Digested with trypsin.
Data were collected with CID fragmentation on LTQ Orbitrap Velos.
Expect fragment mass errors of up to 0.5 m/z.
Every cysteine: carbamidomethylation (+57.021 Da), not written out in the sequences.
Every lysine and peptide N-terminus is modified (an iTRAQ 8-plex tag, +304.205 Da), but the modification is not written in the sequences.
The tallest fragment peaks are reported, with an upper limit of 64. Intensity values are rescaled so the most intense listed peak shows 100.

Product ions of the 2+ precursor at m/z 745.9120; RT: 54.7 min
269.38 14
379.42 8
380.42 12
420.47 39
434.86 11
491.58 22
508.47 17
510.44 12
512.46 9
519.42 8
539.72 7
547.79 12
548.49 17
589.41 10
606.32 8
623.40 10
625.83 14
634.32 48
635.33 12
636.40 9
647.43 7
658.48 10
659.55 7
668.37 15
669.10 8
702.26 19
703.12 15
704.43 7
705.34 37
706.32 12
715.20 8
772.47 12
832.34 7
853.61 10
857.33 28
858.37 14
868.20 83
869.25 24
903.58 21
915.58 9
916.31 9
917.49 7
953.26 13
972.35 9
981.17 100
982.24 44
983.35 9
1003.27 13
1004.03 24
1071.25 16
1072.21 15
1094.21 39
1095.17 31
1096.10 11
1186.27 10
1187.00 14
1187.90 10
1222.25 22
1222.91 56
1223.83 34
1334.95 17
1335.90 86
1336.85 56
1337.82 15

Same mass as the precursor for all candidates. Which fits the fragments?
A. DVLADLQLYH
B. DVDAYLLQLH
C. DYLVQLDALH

B

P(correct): 99%
Explained peaks:
m/z 623.40: y5
m/z 634.32: b3
m/z 635.33: b3 isotope
m/z 705.34: b4
m/z 706.32: b4 isotope
m/z 857.33: y7
m/z 858.37: y7 isotope
m/z 868.20: b5
m/z 869.25: b5 isotope
m/z 972.35: y8
m/z 981.17: b6
m/z 982.24: b6 isotope
m/z 1071.25: y9
m/z 1094.21: b7
m/z 1095.17: b7 isotope